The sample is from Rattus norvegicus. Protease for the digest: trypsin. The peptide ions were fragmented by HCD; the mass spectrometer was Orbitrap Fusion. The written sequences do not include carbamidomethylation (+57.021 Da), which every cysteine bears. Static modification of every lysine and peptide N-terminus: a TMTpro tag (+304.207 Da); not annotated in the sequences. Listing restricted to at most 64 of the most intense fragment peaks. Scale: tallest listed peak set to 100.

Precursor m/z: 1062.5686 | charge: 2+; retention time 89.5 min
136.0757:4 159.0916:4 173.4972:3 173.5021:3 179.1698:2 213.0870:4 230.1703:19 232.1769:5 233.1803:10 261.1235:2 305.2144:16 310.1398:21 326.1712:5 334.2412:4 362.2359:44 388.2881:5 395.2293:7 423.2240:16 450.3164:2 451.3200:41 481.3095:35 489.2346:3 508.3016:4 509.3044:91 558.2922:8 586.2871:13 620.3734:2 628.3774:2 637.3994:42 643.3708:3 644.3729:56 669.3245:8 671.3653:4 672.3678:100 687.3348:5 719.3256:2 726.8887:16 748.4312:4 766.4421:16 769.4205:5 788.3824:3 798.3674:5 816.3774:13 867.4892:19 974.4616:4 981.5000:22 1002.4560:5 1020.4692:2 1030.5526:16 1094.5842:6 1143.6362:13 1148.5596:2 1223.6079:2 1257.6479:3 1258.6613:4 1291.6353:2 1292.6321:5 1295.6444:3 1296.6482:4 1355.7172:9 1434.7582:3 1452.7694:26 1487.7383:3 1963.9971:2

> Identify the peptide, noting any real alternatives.
GFYPPDIYTEWK
How sure: 99%
Could also be: none close

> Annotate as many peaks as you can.
y(1) (451.32), y(2) (637.40), y(3) (766.44), y(4) (867.49), y(5) (1030.55), y(6) (1143.64), y(7) (1258.66), y(8) (1355.72), y(9) (1452.77), y(9)++ (726.89), b(1) (362.24), b(2) (509.30), b(3) (672.37), b(4) (769.42), b(6) (981.50), b(7) (1094.58), b(8) (1257.65), b(10) (1487.74), y(2)-NH3 (620.37), y(3)-H2O (748.43), y(9)-H2O (1434.76), a(1) (334.24), a(2) (481.31), a(3) (644.37), int(PD) (213.09), int(YP) (261.12), int(PPD) (310.14), int(PDI) (326.17), int(PPDI) (423.22), int(PDIY) (489.23), int(PPDIY) (586.29), int(PPDIYT) (687.33), int(PDIYTE) (719.33), Imm-Y (136.08), Imm-W (159.09), intact tag (305.21)

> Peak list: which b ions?
b1, b2, b3, b4, b6, b7, b8 and b10.

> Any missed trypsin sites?
Zero missed sites.

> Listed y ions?
y1, y2, y3, y4, y5, y6, y7, y8 and y9.